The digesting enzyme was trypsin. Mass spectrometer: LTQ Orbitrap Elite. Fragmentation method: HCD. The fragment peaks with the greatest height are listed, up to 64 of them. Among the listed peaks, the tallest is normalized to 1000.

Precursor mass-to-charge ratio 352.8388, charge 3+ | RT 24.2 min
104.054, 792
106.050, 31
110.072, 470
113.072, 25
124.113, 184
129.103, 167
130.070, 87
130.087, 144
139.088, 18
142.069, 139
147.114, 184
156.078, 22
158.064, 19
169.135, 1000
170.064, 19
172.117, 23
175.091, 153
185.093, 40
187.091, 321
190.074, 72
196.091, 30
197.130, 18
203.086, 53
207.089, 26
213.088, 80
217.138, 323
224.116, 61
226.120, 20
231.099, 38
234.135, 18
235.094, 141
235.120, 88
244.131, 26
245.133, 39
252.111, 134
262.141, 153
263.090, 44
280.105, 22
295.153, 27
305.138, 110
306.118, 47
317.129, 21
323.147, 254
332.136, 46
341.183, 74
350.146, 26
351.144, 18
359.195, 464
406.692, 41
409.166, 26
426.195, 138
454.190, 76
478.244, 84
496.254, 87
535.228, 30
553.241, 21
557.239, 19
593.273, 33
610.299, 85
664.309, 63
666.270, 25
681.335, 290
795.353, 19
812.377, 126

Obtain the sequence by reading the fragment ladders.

The neutral mass is 1055.495 Da for the 3+ precursor at m/z 352.8388.

y ladder from the C-terminus, baseline water + proton = 19.018:
y1 147.114: +128.096 = K
y2 262.141: +115.027 = D
y3 359.195: +97.054 = P
y4 496.254: +137.059 = H
y5 610.299: +114.045 = N
y6 681.335: +71.036 = A
y7 812.377: +131.042 = M
What remains between the final y ion and the whole peptide (MH+)? 244.12 = a gap that fits F + P, or L/I + M (order open)

That gives (244.12 Da)MANHPDK; these steps do not settle the rest.

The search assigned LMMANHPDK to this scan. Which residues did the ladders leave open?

Gap 244.12 -> LM (244.125)
The whole peptide comes to 1055.489 Da, against 1055.495 measured.

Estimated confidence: 99%
Matched peaks: imm(M) = 104.054, imm(H) = 110.072, y1-H2O = 129.103, y1-NH3 = 130.087, y1 = 147.114, internal-MA-CO = 175.091, internal-PD-CO = 185.093, internal-MA = 203.086, internal-PD = 213.088, a2 = 217.138, internal-NH-CO = 224.116, internal-MM-CO = 235.094, internal-HP = 235.120, y2-H2O = 244.131, b2 = 245.133, internal-NH = 252.111, y2 = 262.141, internal-MM = 263.090, internal-MAN = 317.129, internal-ANH = 323.147, y3-H2O = 341.183, internal-HPD = 350.146, y3 = 359.195, y7^2 = 406.692, internal-MANH = 454.190, y4-H2O = 478.244, y4 = 496.254, y5-NH3 = 593.273, y5 = 610.299, y6-NH3 = 664.309, y6 = 681.335, y7-NH3 = 795.353, y7 = 812.377